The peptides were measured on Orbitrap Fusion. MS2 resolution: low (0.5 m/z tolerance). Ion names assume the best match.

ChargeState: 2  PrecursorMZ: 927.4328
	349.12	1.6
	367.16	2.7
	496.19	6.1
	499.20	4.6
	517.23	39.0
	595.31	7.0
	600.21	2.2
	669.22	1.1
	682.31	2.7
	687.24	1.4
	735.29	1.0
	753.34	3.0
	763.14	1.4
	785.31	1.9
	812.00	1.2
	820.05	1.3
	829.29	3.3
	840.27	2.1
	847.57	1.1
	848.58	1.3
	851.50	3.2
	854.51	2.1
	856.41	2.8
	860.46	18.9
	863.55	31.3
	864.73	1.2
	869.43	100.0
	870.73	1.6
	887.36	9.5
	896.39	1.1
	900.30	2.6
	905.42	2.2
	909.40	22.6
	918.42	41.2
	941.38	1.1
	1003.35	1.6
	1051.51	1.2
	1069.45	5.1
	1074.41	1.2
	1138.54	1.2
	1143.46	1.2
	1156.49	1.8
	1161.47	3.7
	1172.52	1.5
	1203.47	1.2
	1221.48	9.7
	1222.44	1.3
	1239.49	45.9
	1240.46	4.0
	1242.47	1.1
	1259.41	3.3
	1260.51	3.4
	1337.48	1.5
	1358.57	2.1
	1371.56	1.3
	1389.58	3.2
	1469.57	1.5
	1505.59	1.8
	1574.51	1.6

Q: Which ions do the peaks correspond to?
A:
mz,ion
349.12,y3
367.16,b1
496.19,b2
499.20,y5-H2O
517.23,y5
595.31,b3
600.21,y6-H3PO4
682.31,b4
687.24,y7-H3PO4
753.34,b5
918.42,precursor-H2O(2+)
1003.35,y10-H3PO4
1051.51,b8-H2O
1069.45,b8
1074.41,y11-H3PO4
1138.54,b9-H2O
1156.49,b9
1161.47,y12-H3PO4
1239.49,b10-H3PO4
1240.46,b10-H3PO4 iso1
1259.41,y12
1260.51,y13-H3PO4
1358.57,y13
1389.58,y14-H3PO4
1505.59,b12

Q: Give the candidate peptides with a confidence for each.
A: [+229.1629]-HEVSASTQST[+79.9663]PASSR
Confidence in the match: firm
Runners-up: none in contention

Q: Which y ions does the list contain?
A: y3, y5, y12 and y13.